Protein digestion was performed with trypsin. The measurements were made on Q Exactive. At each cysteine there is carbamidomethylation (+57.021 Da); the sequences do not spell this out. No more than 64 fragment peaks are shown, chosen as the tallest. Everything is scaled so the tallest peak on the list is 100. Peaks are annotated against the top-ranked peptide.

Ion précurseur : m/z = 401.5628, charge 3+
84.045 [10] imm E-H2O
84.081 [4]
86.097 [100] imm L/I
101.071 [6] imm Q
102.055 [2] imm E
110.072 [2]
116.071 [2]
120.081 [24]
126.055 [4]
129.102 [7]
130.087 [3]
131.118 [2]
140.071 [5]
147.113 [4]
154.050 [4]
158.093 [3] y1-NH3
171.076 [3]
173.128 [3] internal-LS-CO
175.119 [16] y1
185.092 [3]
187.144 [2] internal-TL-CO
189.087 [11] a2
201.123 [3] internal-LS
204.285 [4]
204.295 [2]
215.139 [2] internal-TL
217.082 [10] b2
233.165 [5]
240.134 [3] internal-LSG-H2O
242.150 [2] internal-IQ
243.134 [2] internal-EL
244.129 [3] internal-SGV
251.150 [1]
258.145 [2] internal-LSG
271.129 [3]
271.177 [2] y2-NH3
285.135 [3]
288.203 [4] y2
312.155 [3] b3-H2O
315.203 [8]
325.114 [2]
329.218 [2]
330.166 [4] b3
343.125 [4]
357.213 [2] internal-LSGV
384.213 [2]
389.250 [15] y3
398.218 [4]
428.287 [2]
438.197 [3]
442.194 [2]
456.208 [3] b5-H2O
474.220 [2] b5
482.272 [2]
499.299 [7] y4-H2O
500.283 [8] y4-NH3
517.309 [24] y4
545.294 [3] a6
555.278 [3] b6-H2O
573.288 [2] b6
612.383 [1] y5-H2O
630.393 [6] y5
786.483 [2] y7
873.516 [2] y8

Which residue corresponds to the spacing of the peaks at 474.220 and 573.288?
Gap: 99.068 | Match: valine (V) | Residue mass: 99.068

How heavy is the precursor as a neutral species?
1201.667 Da, where the mass equals 3 times (m/z − 1.00728).

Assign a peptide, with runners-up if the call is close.
SELSGVIQTLR, 99%